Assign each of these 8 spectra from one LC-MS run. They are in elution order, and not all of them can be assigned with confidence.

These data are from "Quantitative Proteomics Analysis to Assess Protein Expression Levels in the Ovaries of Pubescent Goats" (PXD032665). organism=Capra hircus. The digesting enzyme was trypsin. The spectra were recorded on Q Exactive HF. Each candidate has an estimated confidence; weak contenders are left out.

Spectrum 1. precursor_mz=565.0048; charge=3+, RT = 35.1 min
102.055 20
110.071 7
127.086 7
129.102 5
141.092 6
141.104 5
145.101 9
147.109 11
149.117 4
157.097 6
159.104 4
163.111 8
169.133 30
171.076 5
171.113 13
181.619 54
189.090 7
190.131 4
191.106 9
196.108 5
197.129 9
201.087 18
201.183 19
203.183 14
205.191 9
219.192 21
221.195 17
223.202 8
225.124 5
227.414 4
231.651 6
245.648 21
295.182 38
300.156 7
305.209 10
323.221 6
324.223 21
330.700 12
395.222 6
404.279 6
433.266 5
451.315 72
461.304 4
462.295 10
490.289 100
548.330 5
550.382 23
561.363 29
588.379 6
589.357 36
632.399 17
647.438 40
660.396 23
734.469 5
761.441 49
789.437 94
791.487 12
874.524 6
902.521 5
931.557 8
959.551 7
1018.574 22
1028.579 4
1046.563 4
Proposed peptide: unidentified

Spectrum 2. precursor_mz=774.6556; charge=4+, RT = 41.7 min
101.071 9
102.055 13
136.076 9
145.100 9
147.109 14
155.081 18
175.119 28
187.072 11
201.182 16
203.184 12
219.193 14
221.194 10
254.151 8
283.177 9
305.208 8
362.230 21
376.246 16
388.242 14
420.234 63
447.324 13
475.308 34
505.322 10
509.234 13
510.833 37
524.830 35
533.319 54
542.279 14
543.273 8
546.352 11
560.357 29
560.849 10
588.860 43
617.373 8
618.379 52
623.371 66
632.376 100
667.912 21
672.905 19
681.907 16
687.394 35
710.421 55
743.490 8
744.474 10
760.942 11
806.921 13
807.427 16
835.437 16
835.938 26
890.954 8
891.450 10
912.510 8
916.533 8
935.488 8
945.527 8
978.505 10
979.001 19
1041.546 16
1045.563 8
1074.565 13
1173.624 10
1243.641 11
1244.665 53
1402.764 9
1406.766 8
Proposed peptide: [iTRAQ8plex]-DIPGPAGEVSAQGPGVVSTAVVQDGN[Deamidated]GRR, probability 0.80; else [iTRAQ8plex]-DIPGPAGEVSAQGPGVVSTAVVQ[Deamidated]DGNGRR, probability 0.05
The doubt is over which residue is modified.
Interpreted peaks for the leading candidate:
101.071  immonium Q
102.055  immonium E
175.119  y1
254.151  internal PGV
388.242  y3
420.234  b1
505.322  a2
509.234  internal PGPAGE
533.319  b2
543.273  y5-NH3
687.394  b4
806.921  y16 2+
807.427  y16 2+ M+1
835.437  y17 2+
835.938  y17 2+ M+1
890.954  y18-NH3 2+
891.450  y18-NH3 2+ M+1
912.510  b7
978.505  y20 2+
979.001  y20 2+ M+1
1041.546  b8

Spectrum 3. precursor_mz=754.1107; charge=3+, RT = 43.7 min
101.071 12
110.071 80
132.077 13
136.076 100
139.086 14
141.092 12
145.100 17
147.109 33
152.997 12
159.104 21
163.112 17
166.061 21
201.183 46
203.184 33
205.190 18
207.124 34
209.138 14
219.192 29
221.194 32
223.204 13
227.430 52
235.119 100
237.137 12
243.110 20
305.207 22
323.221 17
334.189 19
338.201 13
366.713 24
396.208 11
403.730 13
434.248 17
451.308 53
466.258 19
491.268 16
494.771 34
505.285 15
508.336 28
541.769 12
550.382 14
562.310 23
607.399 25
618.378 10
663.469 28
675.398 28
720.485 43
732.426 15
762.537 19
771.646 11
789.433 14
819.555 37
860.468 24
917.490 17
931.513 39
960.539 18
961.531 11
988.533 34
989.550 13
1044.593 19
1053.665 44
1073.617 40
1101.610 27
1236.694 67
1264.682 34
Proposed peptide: [iTRAQ8plex]-EALGGQALYPH[Carbamidomethyl]VLVK[iTRAQ8plex], probability 0.65
Interpreted peaks:
101.071  immonium Q
110.071  immonium H
136.076  immonium Y
243.110  internal GGQ
434.248  b1
505.285  b2
550.382  y2
618.378  b3
663.469  y3
675.398  b4
732.426  b5
762.537  y4
860.468  b6
931.513  b7
1044.593  b8
1053.665  y6

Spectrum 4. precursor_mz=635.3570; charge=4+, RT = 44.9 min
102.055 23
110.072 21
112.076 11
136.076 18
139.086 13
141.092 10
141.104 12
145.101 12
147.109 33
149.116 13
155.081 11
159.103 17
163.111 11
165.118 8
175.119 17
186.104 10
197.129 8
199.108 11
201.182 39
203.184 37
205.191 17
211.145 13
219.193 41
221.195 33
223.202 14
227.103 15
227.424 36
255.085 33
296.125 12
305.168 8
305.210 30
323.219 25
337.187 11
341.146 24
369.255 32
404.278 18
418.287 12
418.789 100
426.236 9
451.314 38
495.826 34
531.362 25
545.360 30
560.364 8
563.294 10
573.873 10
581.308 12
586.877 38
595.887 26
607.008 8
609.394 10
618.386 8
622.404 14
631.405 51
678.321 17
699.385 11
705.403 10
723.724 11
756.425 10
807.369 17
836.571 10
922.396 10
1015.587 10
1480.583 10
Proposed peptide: [iTRAQ8plex]-K[iTRAQ8plex]VPGVTAIELDEDTGT[Dehydrated]FR, probability 0.35; else [iTRAQ8plex]-K[iTRAQ8plex]VPGVTAIELDEDT[Dehydrated]GTFR, probability 0.30; else [iTRAQ8plex]-K[iTRAQ8plex]VPGVTAIELDED[Dehydrated]TGTFR, probability 0.20
The doubt is over which residue is modified.
Interpreted peaks for the leading candidate:
102.055  immonium E
175.119  y1
305.210  tag ion
369.255  b1 2+
418.789  b2 2+
426.236  internal PGVTA
495.826  b4 2+
545.360  b5 2+
563.294  y5
586.877  b6-H2O 2+
595.887  b6 2+
622.404  b7-H2O 2+
631.405  b7 2+
678.321  y6
807.369  y7
836.571  b2
922.396  y8

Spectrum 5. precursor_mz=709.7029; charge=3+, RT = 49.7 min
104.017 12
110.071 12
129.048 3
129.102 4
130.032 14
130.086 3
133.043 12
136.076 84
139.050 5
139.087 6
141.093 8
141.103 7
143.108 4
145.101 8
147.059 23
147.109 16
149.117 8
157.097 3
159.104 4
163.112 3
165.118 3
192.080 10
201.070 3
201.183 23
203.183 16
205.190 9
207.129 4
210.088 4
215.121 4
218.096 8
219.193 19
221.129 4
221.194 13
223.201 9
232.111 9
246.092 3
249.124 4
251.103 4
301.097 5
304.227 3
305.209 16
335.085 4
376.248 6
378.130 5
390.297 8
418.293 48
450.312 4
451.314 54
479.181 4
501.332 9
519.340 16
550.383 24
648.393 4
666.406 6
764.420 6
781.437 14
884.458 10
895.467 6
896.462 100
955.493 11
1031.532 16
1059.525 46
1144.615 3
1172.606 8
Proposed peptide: [iTRAQ8plex]-ITFDDYIAC[Propionamide]C[Carbamidomethyl]VK[iTRAQ8plex], probability 0.90
Interpreted peaks:
133.043  immonium C(cam)
136.076  immonium Y
249.124  internal TF
305.209  tag ion
378.130  internal FDD
390.297  a1
418.293  b1
451.314  y1
501.332  b2-H2O
519.340  b2
550.383  y2
648.393  b3-H2O
666.406  b3
781.437  b4
884.458  y4
896.462  b5
955.493  y5
1031.532  a6
1059.525  b6
1144.615  a7
1172.606  b7

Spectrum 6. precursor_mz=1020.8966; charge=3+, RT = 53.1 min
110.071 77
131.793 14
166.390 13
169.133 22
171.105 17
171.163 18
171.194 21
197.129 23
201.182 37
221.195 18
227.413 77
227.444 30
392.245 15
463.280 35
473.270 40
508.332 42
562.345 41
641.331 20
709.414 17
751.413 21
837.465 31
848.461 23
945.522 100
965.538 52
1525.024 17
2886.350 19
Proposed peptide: [iTRAQ8plex]-SAVFQQPVIFLGADVTHPPAGDGK[iTRAQ8plex] selected as M+1, probability 0.90
Interpreted peaks:
110.071  immonium H
392.245  b1
463.280  b2
473.270  y7 2+
508.332  y2
562.345  b3
709.414  b4
751.413  y5
837.465  b5
848.461  y6
945.522  y7
965.538  b6

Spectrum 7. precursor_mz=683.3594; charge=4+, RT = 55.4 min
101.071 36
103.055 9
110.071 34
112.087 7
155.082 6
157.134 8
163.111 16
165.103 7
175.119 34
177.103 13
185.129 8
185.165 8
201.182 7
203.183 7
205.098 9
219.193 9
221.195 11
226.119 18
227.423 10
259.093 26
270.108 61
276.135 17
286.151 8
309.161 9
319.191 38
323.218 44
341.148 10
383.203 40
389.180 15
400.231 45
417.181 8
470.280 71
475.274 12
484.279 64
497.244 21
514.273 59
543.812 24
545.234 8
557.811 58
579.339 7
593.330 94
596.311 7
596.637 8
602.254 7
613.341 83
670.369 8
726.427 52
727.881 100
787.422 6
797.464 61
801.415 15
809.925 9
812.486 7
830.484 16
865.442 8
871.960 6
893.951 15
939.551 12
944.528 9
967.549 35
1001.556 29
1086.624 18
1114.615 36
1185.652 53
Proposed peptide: [iTRAQ8plex]-Q[Ammonia-loss]LISTHFAPGDFQGFALVNPQR, probability 0.70
Interpreted peaks:
101.071  immonium Q
110.071  immonium H
112.087  immonium R-NH3
155.082  internal PG
157.134  internal AL-CO
175.119  y1
177.103  internal GF-CO
185.129  internal AL
205.098  internal GF
226.119  internal PQ
270.108  internal PGD
276.135  internal FQ
286.151  y2-NH3
341.148  internal APGD
383.203  y3-NH3
400.231  y3
475.274  b6-H2O 2+
484.279  b6 2+
497.244  y4-NH3
514.273  y4
545.234  internal PGDFQ
557.811  b7 2+
593.330  b8 2+
596.311  y5-NH3
602.254  internal PGDFQG
613.341  y5
670.369  b10 2+
726.427  y6
727.881  b11 2+
797.464  y7
801.415  b12 2+
812.486  b5-H2O
830.484  b5
865.442  b13 2+
893.951  b14 2+
939.551  a6
944.528  y8
967.549  b6
1001.556  y9
1086.624  a7
1114.615  b7
1185.652  b8

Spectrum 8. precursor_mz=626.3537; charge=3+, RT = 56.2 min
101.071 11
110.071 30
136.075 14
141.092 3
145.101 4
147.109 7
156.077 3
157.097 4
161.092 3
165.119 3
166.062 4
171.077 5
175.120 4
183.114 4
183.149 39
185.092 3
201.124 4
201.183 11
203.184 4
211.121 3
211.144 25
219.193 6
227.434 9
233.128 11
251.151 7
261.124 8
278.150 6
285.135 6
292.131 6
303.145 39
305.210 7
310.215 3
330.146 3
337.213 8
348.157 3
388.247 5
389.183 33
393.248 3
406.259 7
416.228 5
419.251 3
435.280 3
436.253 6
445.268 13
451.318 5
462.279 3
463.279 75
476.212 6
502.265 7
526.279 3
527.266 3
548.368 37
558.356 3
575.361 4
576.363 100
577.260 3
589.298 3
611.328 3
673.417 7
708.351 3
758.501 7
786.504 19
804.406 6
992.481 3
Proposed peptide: [iTRAQ8plex]-TGIPIVTSPYQIHF, probability 0.99
Interpreted peaks:
101.071  immonium Q
110.071  immonium H
136.075  immonium Y
157.097  internal SP-CO
183.114  internal VT-H2O
183.149  internal IP-CO
185.092  internal SP
201.124  internal VT
211.144  internal IP
233.128  internal PY-CO
251.151  internal IH
261.124  internal PY
285.135  y2-H2O
292.131  internal YQ
303.145  y2
305.210  tag ion
310.215  internal PIV
330.146  internal SPY-H2O
348.157  internal SPY
389.183  internal PYQ
406.259  b1
416.228  y3
435.280  a2
445.268  b2-H2O
463.279  b2
476.212  internal SPYQ
502.265  internal PYQI
526.279  y4-H2O
527.266  y4-NH3
548.368  a3
558.356  b3-H2O
576.363  b3
673.417  b4
758.501  a5
786.504  b5
804.406  y6
992.481  y8